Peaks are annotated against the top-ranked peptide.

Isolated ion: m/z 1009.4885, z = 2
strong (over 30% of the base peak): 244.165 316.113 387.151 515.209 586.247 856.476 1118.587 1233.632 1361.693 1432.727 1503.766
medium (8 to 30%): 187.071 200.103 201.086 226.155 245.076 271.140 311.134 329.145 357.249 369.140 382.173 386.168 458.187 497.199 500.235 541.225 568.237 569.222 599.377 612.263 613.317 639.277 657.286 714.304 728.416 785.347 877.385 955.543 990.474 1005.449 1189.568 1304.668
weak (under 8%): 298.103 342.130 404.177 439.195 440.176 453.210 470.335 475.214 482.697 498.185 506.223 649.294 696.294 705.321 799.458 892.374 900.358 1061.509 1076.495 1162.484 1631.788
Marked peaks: 187.07 = b2, 200.10 = int AQ, 201.09 = int EA, 226.16 = y2-18, 244.17 = y2, 245.08 = int DE, 271.14 = int AQA, 298.10 = b3-18, 311.13 = int EAQ-18, 316.11 = b3, 329.15 = int EAQ, 357.25 = y3, 369.14 = b4-18, 387.15 = b4, 470.34 = y4, 497.20 = b5-18, 498.19 = b5-17, 515.21 = b5, 568.24 = b6-18, 569.22 = b6-17, 586.25 = b6, 599.38 = y5, 639.28 = b7-18, 657.29 = b7, 696.29 = b8-18, 714.30 = b8, 728.42 = y6, 785.35 = b9, 799.46 = y7, 856.48 = y8, 900.36 = b10, 955.54 = y9, 1233.63 = y11, 1304.67 = y12, 1361.69 = y13, 1432.73 = y14, 1503.77 = y15
Matches:
- ADEAQAAGADYVGAEELIPK [99%]
Modified residues: none
Calculated mass: 2016.9640 Da
Error: -0.8 ppm
Bonds covered: 17 of 19
Protein match: Large ribosomal subunit protein uL1 (rplA, C0DBQ8)
Position in protein: 83-102
Species: [Clostridium] asparagiforme
Order taken from the database: A1-D2, P19-K20

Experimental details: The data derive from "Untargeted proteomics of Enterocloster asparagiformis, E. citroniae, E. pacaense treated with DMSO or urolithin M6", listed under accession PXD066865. Sample details: material: cell lysate; treatment: vehicle (DMSO); time: 4 h. Digestion protease: trypsin. Acquisition was done on Orbitrap Fusion.